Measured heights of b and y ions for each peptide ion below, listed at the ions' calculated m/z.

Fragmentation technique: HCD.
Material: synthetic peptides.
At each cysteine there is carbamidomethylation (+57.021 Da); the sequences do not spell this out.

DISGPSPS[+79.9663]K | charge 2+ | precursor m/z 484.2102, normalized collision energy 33
147.113 <150> y1, 229.118 <590> b2,
316.150 <60> b3, 411.164 <170> y3,
498.196 <40> y4, 595.249 <150> y5,
652.270 <260> y6, 739.302 <1000> y7

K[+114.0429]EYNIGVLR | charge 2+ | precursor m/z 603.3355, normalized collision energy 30
175.119 <120> y1, 288.203 <130> y2,
372.188 <180> b2, 387.271 <40> y3,
444.293 <470> y4, 535.251 <110> b3,
557.377 <180> y5, 649.294 <40> b4,
671.420 <320> y6, 762.378 <80> b5,
819.400 <20> b6, 834.483 <1000> y7,
918.468 <30> b7, 963.526 <340> y8,
1031.552 <10> b8

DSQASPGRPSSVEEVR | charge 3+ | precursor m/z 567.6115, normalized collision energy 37
175.119 <190> y1, 203.066 <110> b2,
274.187 <490> y2, 331.125 <100> b3,
402.162 <80> b4, 403.230 <80> y3,
451.733 <20> y8^2, 529.783 <10> y9^2,
532.273 <60> y4, 558.294 <100> y10^2,
606.820 <980> y11^2, 631.341 <30> y5,
650.336 <900> y12^2, 685.855 <1000> y13^2,
718.373 <20> y6, 749.884 <170> y14^2,
805.405 <20> y7, 902.458 <320> y8

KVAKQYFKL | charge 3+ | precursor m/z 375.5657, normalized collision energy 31
132.102 <933> y1, 214.155 <133> b4^2,
228.171 <133> b2, 260.197 <1000> y2,
285.668 <67> y4^2, 299.208 <267> b3,
407.265 <400> y3, 413.745 <133> y6^2,
433.250 <133> b7^2, 449.263 <400> y7^2,
498.797 <400> y8^2, 570.329 <267> y4,
698.387 <200> y5, 826.482 <200> y6,
897.519 <133> y7

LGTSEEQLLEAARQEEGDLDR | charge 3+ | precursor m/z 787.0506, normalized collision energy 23
171.113 <200> b2, 272.160 <400> b3,
559.265 <200> y9^2, 594.784 <200> y10^2,
630.302 <600> y11^2, 694.824 <800> y12^2,
751.366 <800> y13^2, 807.908 <600> y14^2,
871.937 <600> y15^2, 936.458 <1000> y16^2,
1000.980 <600> y17^2, 1044.496 <1000> y18^2,
1095.019 <200> y19^2, 1123.530 <400> y20^2